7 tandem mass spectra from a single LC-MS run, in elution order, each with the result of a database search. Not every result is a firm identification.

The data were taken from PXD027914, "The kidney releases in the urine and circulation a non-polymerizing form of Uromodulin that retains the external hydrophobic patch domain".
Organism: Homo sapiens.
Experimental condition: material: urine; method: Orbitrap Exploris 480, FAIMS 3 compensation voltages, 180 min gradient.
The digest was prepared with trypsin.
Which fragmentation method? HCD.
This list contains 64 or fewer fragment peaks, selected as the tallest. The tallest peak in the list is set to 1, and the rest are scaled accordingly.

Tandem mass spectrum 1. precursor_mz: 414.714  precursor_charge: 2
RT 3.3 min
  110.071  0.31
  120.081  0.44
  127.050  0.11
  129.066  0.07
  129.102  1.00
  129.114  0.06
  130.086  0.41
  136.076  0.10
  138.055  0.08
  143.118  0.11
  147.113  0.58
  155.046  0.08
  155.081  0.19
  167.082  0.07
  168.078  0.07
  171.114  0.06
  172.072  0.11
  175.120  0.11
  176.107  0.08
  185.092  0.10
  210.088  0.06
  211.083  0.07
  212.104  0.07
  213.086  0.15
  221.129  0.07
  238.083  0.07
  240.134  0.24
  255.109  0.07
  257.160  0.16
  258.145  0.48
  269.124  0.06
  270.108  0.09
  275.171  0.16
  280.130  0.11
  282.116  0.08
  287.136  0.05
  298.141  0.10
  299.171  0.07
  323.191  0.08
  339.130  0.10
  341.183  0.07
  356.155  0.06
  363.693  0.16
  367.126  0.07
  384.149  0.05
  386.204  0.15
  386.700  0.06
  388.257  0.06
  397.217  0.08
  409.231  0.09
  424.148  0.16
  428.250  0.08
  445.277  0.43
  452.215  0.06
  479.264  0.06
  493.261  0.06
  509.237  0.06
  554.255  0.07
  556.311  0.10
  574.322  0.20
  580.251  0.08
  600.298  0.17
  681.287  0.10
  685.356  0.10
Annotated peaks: 147.113 y1+ +K | 275.171 y2+ +Q | 388.257 y3+ +L | 445.277 y4+ +G | 574.322 y5+ +E | 386.204 y7++ +NT(-18.01) | 172.072 b2+ +GN | 255.109 b3+ +T(-18.01) | 384.149 b4+ +E | 554.255 b6+ +GL | 129.102 y1-H2O+ | 130.086 y1-NH3+ | 257.160 y2-H2O+ | 258.145 y2-NH3+ | 428.250 y4-NH3+ | 556.311 y5-H2O+ | 155.046 b2-NH3+ | 238.083 b3-NH3+ | 367.126 b4-NH3+ | 424.148 b5-NH3+ | 356.155 a4+ | 270.108 int. T(-18.01)EG | 299.171 int. GLQ
Shortlist:
1. GNT(-18.01)EGLQK | probable
Modifications: dehydration on T3
Matched intensity: 52%
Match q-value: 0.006
Order not shown by the fragments: none

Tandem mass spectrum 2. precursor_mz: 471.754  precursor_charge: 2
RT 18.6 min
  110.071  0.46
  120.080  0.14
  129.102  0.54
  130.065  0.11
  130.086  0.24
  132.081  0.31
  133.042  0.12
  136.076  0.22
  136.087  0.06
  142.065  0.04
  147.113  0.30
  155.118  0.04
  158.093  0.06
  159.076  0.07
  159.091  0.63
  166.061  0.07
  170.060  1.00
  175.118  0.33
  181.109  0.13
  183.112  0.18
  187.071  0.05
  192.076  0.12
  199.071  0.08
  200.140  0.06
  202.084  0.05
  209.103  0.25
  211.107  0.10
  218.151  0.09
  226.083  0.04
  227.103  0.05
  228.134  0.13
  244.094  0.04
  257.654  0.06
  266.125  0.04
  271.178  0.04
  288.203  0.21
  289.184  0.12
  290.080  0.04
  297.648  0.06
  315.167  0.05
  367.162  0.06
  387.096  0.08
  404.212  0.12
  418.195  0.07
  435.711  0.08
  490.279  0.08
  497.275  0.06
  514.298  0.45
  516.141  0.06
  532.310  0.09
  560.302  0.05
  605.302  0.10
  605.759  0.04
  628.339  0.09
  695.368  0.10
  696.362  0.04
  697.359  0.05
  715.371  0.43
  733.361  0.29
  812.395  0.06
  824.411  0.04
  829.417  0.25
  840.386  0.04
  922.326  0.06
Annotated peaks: 175.118 y1+ +R | 288.203 y2+ +L | 514.298 y4+ +PE | 257.654 y4++ | 628.339 y5+ +N | 715.371 y6+ +S | 829.417 y7+ +N | 228.134 b2+ +LN | 315.167 b3+ +S | 158.093 y1-NH3+ | 271.178 y2-NH3+ | 497.275 y4-NH3+ | 697.359 y6-H2O+ | 812.395 y7-NH3+ | 211.107 b2-NH3+ | 200.140 a2+
Shortlist:
1. LNSNPELR | confident
Modifications: none
Matched intensity: 25%
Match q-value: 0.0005
Cleavage: one end was not made by the enzyme
Order not shown by the fragments: P5-E6

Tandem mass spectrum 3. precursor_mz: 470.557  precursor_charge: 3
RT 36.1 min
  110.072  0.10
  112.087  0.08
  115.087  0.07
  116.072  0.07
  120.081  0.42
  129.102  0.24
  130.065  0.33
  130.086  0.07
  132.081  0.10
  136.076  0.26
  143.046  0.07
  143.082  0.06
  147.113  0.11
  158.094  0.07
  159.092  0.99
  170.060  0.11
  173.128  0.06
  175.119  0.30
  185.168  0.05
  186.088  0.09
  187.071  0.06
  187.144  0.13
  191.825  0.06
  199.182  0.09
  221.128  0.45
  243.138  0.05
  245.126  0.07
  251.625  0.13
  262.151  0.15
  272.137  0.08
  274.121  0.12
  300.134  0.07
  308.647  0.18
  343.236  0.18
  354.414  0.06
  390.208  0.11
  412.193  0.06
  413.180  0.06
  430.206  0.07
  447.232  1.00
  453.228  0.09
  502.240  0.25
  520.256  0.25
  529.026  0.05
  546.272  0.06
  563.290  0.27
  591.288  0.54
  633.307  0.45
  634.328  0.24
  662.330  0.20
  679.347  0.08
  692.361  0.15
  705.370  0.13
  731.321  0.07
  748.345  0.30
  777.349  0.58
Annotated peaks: 175.119 y1+ +R | 262.151 y2+ +S | 390.208 y3+ +Q | 447.232 y4+ +G | 633.307 y5+ +W | 748.345 y6+ +D | 272.137 b2+ +RN(+0.98) | 520.256 b4+ +FT | 591.288 b5+ +A | 662.330 b6+ +A | 777.349 b7+ +D | 158.094 y1-NH3+ | 245.126 y2-NH3+ | 430.206 y4-NH3+ | 308.647 y5-NH3++ | 731.321 y6-NH3+ | 502.240 b4-H2O+ | 251.625 b4-H2O++ | 634.328 a6+ | 115.087 int. AA-CO | 143.082 int. AA | 186.088 int. GQ | 187.071 int. AD | 112.087 imm(R-NH3) | 120.081 imm(F) | 159.092 imm(W)
Shortlist:
1. RN(+0.98)FTAADWGQSR | probable
Modifications: deamidation on N2
Matched intensity: 65%
Order not shown by the fragments: R1-N2, F3-T4

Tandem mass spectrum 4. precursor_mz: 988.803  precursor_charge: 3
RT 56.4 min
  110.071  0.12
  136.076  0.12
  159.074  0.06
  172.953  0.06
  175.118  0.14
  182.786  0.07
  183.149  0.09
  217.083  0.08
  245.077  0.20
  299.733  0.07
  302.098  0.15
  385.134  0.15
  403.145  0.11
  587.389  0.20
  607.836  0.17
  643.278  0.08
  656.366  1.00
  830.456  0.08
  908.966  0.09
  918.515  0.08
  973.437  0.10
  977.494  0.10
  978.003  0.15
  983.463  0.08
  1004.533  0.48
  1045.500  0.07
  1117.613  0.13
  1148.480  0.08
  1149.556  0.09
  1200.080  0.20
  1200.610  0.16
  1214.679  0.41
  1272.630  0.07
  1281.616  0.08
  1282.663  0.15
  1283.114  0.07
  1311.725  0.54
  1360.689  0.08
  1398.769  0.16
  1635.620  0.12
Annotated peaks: 175.118 y1+ +R | 587.389 y5+ | 830.456 y7+ +QN(+0.98) | 1004.533 y9+ +SS | 1117.613 y10+ +I | 1214.679 y11+ +P | 607.836 y11++ | 1311.725 y12+ +P | 656.366 y12++ | 1398.769 y13+ +S | 908.966 y17++ | 977.494 y18++ +H | 1149.556 y21++ +C(+57.02)AL | 1200.080 y22++ +T | 1281.616 y23++ +Y | 1360.689 y25++ +GT | 245.077 b2+ +DE | 302.098 b3+ +G | 403.145 b4+ +T | 1148.480 b10+ | 643.278 b11++ +H | 1272.630 y23-H2O++ | 385.134 b4-H2O+ | 217.083 a2+ | 110.071 imm(H) | 136.076 imm(Y) | 978.003 y18++ M+1
Shortlist:
1. DEGTYTC(+57.02)ALHHSGHSPPISSQN(+0.98)VTVLR | probable
2. DEGTYTC(+57.02)ALHHSGHSPPISSQ(+0.98)NVTVLR | unlikely
These differ only in where the modification sits.
Modifications: carbamidomethylation on C7 and deamidation on N22
Matched intensity: 82%
Order not shown by the fragments: D1-E2, C7-L9, S12-H14, Q21-N22, V23-L26

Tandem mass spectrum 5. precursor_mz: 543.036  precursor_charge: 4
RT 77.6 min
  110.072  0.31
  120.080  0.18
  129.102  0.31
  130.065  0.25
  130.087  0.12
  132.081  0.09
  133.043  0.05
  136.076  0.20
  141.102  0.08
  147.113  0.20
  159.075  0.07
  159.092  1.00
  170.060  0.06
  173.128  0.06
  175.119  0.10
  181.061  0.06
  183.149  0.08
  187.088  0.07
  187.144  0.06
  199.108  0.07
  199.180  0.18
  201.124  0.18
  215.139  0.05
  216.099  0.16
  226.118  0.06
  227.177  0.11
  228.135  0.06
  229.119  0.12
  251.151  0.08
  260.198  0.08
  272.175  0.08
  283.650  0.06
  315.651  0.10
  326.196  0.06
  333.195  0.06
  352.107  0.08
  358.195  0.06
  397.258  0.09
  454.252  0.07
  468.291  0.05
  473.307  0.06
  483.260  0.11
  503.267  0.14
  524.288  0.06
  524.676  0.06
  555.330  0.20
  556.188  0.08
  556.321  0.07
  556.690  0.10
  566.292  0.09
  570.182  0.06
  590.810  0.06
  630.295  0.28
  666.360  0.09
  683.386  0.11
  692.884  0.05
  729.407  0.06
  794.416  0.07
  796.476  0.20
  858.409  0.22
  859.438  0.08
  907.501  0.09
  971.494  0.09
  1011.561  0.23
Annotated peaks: 147.113 y1+ +K | 260.198 y2+ +L | 397.258 y3+ +H | 468.291 y4+ +A | 555.330 y5+ +S | 683.386 y6+ +Q | 796.476 y7+ +L | 1011.561 y9+ +SQ | 483.260 b4+ | 630.295 b5+ +M(+15.99) | 315.651 b5++ | 858.409 b7+ +ID | 971.494 b8+ +I | 129.102 y1-H2O+ | 130.087 y1-NH3+ | 666.360 y6-NH3+ | 333.195 y6-H2O++ | 907.501 y8-NH3+ | 454.252 y8-NH3++ | 590.810 y10-NH3++ | 566.292 b5-CH4SO+ | 159.075 int. SA | 201.124 int. ID-CO | 216.099 int. SQ | 226.118 int. PQ | 229.119 int. ID | 251.151 int. HL | 110.072 imm(H) | 159.092 imm(W)
Shortlist:
1. KPQEM(+15.99)IDIWSQLQSAHLK at M+1 | confident
Modifications: oxidation on M5
Matched intensity: 61%
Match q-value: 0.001
Order not shown by the fragments: K1-E4, I6-D7, S10-Q11

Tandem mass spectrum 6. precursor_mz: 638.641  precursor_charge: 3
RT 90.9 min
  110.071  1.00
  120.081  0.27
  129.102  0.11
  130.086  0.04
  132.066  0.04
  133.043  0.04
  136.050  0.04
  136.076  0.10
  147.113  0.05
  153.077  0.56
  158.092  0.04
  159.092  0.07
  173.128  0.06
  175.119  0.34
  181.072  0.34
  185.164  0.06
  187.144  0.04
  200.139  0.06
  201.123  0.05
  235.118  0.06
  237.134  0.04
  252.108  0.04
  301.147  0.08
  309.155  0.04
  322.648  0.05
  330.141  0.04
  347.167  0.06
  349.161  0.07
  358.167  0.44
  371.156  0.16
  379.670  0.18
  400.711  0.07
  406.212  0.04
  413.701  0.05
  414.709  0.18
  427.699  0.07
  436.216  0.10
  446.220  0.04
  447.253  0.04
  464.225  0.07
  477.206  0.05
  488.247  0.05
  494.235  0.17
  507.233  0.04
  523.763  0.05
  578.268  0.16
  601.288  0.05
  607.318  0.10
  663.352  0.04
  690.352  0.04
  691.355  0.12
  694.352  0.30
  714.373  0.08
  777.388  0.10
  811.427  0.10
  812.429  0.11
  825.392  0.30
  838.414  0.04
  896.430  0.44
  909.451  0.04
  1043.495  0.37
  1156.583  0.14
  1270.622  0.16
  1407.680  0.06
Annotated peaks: 175.119 y1+ +R | 347.167 y3+ +GD | 494.235 y4+ +F | 607.318 y5+ +L | 694.352 y6+ +S | 825.392 y7+ +M | 896.430 y8+ +A | 1043.495 y9+ +F | 1156.583 y10+ +L | 1270.622 y11+ +N | 1407.680 y12+ +H | 181.072 b1+ +(+43.01)-H | 507.233 b4+ +PTQ | 322.648 b5++ +H | 379.670 b6++ +N | 436.216 b7++ +L | 158.092 y1-NH3+ | 330.141 y3-NH3+ | 477.206 y4-NH3+ | 371.156 b6-NH3++ | 427.699 b7-NH3++ | 153.077 a1+ | 173.128 int. SL-CO | 201.123 int. SL | 252.108 int. HN | 464.225 int. PTQH | 578.268 int. PTQHN | 691.355 int. PTQHNL | 110.071 imm(H) | 120.081 imm(F)
Shortlist:
1. (+43.01)-HPTQHNLFAMSLFGDR | likely

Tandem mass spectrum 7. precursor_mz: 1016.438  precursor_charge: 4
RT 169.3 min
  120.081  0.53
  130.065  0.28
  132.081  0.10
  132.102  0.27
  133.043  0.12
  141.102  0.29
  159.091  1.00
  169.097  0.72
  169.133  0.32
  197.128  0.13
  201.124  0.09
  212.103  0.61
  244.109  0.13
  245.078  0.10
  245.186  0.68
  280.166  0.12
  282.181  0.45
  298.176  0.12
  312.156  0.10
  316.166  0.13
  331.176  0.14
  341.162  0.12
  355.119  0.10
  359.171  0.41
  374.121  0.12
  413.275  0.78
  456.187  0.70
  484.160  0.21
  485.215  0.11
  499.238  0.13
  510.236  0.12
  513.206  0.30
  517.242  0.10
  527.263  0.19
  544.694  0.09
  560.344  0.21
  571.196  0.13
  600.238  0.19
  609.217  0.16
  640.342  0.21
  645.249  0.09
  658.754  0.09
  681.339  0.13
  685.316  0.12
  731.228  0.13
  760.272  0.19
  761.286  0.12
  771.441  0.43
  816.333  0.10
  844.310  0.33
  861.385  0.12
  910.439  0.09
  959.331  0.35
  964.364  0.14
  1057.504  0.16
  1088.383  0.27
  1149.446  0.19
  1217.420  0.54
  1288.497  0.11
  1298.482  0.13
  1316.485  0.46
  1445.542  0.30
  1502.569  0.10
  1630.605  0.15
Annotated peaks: 132.102 y1+ +L | 245.186 y2+ +L | 413.275 y4+ +PA | 560.344 y5+ +F | 771.441 y7+ +PN | 355.119 b3+ +GC(+57.02)H | 484.160 b4+ +E | 571.196 b5+ +S | 731.228 b6+ +C(+57.02) | 844.310 b7+ +L | 959.331 b8+ +D | 1088.383 b9+ +E | 544.694 b9++ | 1217.420 b10+ +E | 609.217 b10++ | 1316.485 b11+ +V | 658.754 b11++ | 1445.542 b12+ +E | 1502.569 b13+ +G | 1630.605 b14+ +Q | 1298.482 b11-H2O+ | 1288.497 b23-H2O++ | 141.102 int. PA-CO | 169.097 int. PA | 169.133 int. PV-CO | 197.128 int. PV | 201.124 int. VT | 212.103 int. PN | 244.109 int. GW | 245.078 int. DE | 280.166 int. PVT-H2O | 282.181 int. PAL | 298.176 int. PVT | 312.156 int. DPV | 316.166 int. FPA | 341.162 int. PGW | 359.171 int. PNF | 374.121 int. DEE | 456.187 int. PGWD | 527.263 int. PNFPA | 640.342 int. PNFPAL | 120.081 imm(F) | 133.043 imm(C(cam)) | 159.091 imm(W)
Shortlist:
1. GC(+57.02)HESC(+57.02)LDEEVEGQGFC(+57.02)SGPGWDPVTGWGTPNFPALL | probable
Modifications: carbamidomethylation on C2, carbamidomethylation on C6 and carbamidomethylation on C17
Matched intensity: 81%
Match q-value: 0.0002
Cleavage: one end was not made by the enzyme
Order not shown by the fragments: G1-H3, G15-T30, P31-N32, P34-A35